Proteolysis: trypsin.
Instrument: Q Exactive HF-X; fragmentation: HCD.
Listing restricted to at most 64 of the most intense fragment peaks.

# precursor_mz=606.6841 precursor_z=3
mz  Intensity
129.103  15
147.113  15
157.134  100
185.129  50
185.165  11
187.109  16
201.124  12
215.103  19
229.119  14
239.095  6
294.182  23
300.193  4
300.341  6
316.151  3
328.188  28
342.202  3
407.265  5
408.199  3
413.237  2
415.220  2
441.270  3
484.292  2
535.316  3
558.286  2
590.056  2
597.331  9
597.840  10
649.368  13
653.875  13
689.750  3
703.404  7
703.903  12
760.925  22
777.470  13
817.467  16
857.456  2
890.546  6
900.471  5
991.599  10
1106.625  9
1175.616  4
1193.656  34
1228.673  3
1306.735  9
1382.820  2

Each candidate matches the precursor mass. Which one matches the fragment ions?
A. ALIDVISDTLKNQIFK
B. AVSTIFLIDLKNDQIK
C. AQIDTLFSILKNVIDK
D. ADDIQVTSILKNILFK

Selected: A, ALIDVISDTLKNQIFK.

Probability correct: 99%
Fragment ions: y1-H2O 129.103; y1 147.113; a2 157.134; b2 185.129; int DV-CO 187.109; int IS 201.124; int DV 215.103; int ID 229.119; y2 294.182; int VIS 300.193; int ISD 316.151; int IDV 328.188; int LID 342.202; y3 407.265; b4 413.237; int DVIS 415.220; int LIDV 441.270; int LKNQ 484.292; y4 535.316; y10^2+ 597.331; y5 649.368; y11^2+ 653.875; y12^2+ 703.404; y12^2+ isotope 703.903; y13^2+ 760.925; y6 777.470; y14^2+ 817.467; y7 890.546; y8 991.599; y9 1106.625; y10 1193.656; y11 1306.735